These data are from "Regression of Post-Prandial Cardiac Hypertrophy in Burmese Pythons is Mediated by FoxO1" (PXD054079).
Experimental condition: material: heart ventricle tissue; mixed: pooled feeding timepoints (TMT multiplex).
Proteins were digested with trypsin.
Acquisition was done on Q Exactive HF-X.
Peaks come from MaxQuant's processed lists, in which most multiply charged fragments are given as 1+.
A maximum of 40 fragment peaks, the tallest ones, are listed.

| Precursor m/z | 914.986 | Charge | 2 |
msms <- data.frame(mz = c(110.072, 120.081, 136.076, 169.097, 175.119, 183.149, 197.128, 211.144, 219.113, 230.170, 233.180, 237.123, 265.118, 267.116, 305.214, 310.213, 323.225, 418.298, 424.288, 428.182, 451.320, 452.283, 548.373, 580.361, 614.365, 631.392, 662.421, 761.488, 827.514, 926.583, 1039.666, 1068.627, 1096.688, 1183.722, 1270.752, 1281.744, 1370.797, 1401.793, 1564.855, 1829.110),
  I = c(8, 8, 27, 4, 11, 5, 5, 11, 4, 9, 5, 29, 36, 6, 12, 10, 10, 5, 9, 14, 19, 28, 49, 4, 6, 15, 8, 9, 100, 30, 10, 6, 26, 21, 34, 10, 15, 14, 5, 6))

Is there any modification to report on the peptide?
None to report.

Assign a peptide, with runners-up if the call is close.
TYYMSSGLVPVPIVFR
Assignment confidence: 0.99
Alternative assignments: none found

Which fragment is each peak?
120.081 (imm F), 136.076 (imm Y), 175.119 (y1), 183.149 (PI-CO internal), 197.128 (VP internal), 211.144 (PI internal), 237.123 (a2), 265.118 (b2), 310.213 (LVP internal), 428.182 (b3), 614.365 (y5-NH3), 631.392 (y5), 827.514 (y7), 926.583 (y8), 1039.666 (y9), 1096.688 (y10), 1183.722 (y11), 1270.752 (y12), 1401.793 (y13), 1564.855 (y14)

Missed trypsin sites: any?
No missed sites.

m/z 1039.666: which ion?
The m/z 1039.666 peak is y9, meaning the last 9 residues (LVPVPIVFR), charge 1+.

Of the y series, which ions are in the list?
y1, y5, y7, y8, y9, y10, y11, y12, y13 and y14.

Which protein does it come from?
Pyruvate dehydrogenase E1 component subunit beta (PDHB, A0A9F2MZQ7), residues 136 to 151.